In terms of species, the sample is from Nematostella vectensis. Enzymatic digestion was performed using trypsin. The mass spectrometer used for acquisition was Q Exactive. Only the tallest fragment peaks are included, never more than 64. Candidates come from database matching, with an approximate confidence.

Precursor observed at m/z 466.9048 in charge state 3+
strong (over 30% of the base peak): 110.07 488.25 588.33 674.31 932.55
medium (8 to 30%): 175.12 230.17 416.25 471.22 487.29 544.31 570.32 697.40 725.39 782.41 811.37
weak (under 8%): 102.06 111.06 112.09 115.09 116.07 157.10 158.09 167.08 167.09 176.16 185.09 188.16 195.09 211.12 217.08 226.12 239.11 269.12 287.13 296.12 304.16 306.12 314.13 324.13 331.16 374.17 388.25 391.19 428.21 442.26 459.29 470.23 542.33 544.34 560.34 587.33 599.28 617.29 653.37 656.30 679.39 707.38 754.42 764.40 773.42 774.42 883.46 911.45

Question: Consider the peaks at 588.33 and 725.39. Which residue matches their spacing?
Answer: The spacing comes out at 137.06. That corresponds to histidine (H), residue mass 137.06.

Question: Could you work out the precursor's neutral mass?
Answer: 1397.693 Da, obtained as 3 × (m/z − 1.00728).

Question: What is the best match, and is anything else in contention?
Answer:
* [TMT6plex]-WATHGEPSER | 0.99

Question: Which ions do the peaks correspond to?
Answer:
102.06	immonium E
110.07	immonium H
112.09	immonium R-NH3
157.10	PS-CO internal
158.09	y1-NH3
167.08	PS-H2O internal
167.09	HG-CO internal
175.12	y1
185.09	PS internal
195.09	HG internal
211.12	TH-CO internal
217.08	SE internal
230.17	tag ion
239.11	TH internal
287.13	y2-NH3
296.12	EPS-H2O internal
304.16	y2
306.12	HGE-H2O internal
314.13	EPS internal
324.13	HGE internal
374.17	y3-NH3
388.25	a1
391.19	y3
416.25	b1
459.29	a2
470.23	y4-H2O
471.22	y4-NH3
487.29	b2
488.25	y4
560.34	a3
570.32	b3-H2O
588.33	b3
599.28	y5-H2O
617.29	y5
656.30	y6-H2O
674.31	y6
697.40	a4
707.38	b4-H2O
725.39	b4
754.42	a5
764.40	b5-H2O
782.41	b5
811.37	y7
883.46	a6
911.45	b6